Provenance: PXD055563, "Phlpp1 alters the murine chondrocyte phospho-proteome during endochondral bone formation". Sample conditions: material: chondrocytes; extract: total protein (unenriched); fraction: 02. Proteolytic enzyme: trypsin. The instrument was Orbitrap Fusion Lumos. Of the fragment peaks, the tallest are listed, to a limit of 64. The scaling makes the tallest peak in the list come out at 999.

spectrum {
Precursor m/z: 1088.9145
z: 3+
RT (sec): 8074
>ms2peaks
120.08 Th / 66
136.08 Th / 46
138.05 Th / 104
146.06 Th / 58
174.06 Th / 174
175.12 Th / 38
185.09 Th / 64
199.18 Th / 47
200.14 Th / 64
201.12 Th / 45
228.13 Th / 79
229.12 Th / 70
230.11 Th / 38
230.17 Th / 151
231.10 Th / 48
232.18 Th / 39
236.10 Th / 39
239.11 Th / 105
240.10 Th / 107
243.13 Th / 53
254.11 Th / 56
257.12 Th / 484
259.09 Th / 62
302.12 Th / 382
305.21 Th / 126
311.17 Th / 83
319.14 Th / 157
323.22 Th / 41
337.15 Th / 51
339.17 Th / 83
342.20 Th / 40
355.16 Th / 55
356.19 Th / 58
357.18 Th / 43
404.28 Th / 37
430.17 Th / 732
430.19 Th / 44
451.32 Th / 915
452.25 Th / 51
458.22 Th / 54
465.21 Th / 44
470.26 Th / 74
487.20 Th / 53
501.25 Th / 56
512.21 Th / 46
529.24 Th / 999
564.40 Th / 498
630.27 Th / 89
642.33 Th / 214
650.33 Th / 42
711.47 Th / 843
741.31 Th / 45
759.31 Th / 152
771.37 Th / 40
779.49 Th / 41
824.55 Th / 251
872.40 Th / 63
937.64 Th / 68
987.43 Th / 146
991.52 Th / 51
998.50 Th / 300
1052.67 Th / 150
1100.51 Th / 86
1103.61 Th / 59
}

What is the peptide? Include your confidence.
[+42.0106]-MQQVLENLTELPSSTGAEEIDLIFLK[+304.2071] [very strong, 99%]

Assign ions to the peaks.
451.32 (y1), 564.40 (y2), 711.47 (y3), 824.55 (y4), 937.64 (y5), 1052.67 (y6), 174.06 (b1), 302.12 (b2), 430.17 (b3), 529.24 (b4), 642.33 (b5), 771.37 (b6), 998.50 (b8), 512.21 (b4-NH3), 146.06 (a1), 501.25 (a4), 185.09 (int. PS), 200.14 (int. QV-CO), 201.12 (int. ID-CO), 228.13 (int. QV), 229.12 (int. ID), 230.11 (int. TGA), 231.10 (int. TE), 243.13 (int. LE), 257.12 (int. QQ), 259.09 (int. EE), 339.17 (int. LEN-H2O), 342.20 (int. VLE), 356.19 (int. QQV), 357.18 (int. LEN), 430.19 (int. PSSTG), 458.22 (int. ENLT), 470.26 (int. QVLE), 487.20 (int. EEID), 120.08 (Imm-F), 305.21 (intact tag)

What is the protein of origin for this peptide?
Protein PALS2 (Pals2, Q9JLB0), residues 1 to 26.

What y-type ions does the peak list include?
y1, y2, y3, y4, y5 and y6.